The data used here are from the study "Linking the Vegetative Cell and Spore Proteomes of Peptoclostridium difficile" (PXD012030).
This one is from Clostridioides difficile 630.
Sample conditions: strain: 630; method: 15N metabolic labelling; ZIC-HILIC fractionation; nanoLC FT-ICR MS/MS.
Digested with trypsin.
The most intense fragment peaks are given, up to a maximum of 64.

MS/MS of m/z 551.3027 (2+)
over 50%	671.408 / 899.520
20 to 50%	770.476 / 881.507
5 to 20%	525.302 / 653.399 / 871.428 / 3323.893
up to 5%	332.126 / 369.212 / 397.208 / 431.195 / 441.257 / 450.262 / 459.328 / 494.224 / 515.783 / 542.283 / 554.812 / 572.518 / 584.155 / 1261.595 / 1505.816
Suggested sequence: AMEVPDAIKK (almost certain)
Elemental formula: C48H84N12O15S
Calculated monoisotopic mass: 1100.5900 Da
Mass error: +0.8 ppm
Explained intensity: 88%
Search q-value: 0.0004
Protein match: Small ribosomal subunit protein uS5 (rpsE, Q18CH3)
Position in protein: 56-65
Assigned peaks: 459.328 is y4 | 671.408 is y6 | 770.476 is y7 | 899.520 is y8 | 450.262 is y8 2+ | 515.783 is y9 2+ | 332.126 is b3 | 431.195 is b4 | 653.399 is y6-H2O | 881.507 is y8-H2O | 441.257 is y8-H2O 2+ | 397.208 is internal PDAI | 525.302 is internal PDAIK